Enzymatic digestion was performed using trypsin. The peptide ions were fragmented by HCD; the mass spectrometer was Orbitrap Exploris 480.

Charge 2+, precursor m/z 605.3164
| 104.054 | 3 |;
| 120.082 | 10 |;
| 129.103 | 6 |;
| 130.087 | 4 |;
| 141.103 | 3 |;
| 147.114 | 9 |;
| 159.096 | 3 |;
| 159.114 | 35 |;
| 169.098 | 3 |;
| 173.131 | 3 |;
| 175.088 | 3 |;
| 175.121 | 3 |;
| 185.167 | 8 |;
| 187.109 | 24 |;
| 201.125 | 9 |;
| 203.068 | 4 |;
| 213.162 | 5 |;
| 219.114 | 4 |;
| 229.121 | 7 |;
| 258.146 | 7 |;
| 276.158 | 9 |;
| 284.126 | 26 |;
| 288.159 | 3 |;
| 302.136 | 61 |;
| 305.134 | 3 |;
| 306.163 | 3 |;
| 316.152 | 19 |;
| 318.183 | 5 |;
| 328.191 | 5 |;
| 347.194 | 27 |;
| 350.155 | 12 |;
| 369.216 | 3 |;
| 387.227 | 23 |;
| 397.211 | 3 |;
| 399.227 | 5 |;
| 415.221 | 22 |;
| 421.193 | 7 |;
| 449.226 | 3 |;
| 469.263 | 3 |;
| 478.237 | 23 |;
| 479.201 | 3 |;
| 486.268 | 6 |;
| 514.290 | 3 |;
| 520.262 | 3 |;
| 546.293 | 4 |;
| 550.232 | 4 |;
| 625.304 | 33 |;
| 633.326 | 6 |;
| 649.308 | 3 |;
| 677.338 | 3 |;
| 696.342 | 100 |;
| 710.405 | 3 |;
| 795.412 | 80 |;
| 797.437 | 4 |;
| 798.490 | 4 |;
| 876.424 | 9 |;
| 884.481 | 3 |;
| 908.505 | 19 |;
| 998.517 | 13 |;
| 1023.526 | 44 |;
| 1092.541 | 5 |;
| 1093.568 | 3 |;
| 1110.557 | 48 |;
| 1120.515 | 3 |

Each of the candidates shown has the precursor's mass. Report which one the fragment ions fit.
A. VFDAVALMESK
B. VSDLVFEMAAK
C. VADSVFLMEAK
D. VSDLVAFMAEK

D (VSDLVAFMAEK).

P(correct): 99%
What each peak is: imm. M at 104.054, imm. F at 120.082, y1-18 at 129.103, y1-17 at 130.087, y1 at 147.114, a2 at 159.114, b2-18 at 169.098, int. LV-28 at 185.167, b2 at 187.109, int. DL-28 at 201.125, int. SD at 203.068, int. LV at 213.162, int. AF at 219.114, int. DL at 229.121, y2-18 at 258.146, y2 at 276.158, b3-18 at 284.126, b3 at 302.136, int. SDL at 316.152, int. VAF at 318.183, int. DLV at 328.191, y3 at 347.194, int. AFM at 350.155, a4 at 387.227, b4-18 at 397.211, int. DLVA at 399.227, b4 at 415.221, int. AFMA at 421.193, int. VAFM at 449.226, y4 at 478.237, int. FMAE at 479.201, b5 at 514.290, y5 at 625.304, y6 at 696.342, y7 at 795.412, y8 at 908.505, y9 at 1023.526, y10-18 at 1092.541, y10 at 1110.557